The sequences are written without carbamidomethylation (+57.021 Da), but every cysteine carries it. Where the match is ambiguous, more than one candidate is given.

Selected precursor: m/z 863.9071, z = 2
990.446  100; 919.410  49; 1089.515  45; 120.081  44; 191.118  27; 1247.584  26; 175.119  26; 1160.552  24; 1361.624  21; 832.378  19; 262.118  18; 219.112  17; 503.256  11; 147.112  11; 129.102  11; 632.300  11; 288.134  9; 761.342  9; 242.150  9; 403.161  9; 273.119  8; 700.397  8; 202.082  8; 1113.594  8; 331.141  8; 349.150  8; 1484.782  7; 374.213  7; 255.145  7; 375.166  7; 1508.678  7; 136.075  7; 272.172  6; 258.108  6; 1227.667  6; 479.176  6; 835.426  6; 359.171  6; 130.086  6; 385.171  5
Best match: AFFNSAVASAEEEQAR
Conf.: near certain
Other possibilities: none close
Mods: none
Formula: C74H111N21O27
Calculated monoisotopic mass: 1725.7958 Da
Precursor mass error: +2.2 ppm
Measured neutral mass: 1725.800 Da
Residues whose order the peaks leave open: A1-F2, Q14-A15
Explained peaks: 120.081 immonium F, 175.119 y1+, 191.118 a2+, 202.082 internal NS, 219.112 b2+, 242.150 internal AVA, 258.108 internal EQ, 262.118 internal FN, 273.119 internal NSA, 331.141 internal FNS-H2O, 349.150 internal FNS, 374.213 y3+, 503.256 y4+, 632.300 y5+, 761.342 y6+, 832.378 y7+, 919.410 y8+, 990.446 y9+, 1089.515 y10+, 1160.552 y11+, 1247.584 y12+, 1361.624 y13+

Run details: The analysed material came from Homo sapiens. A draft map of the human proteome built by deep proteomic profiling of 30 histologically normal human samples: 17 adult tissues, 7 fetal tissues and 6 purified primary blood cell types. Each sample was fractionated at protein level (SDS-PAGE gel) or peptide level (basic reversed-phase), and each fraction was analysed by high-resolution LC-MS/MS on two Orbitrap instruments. Conditions of this sample: clinical group: histologically normal; time: fetal; material: placenta; extract: basic reversed-phase peptide fractionation; method: basic reversed-phase fractionation, LTQ Orbitrap Elite; fraction: 05. Tandem mass spectra were obtained by HCD.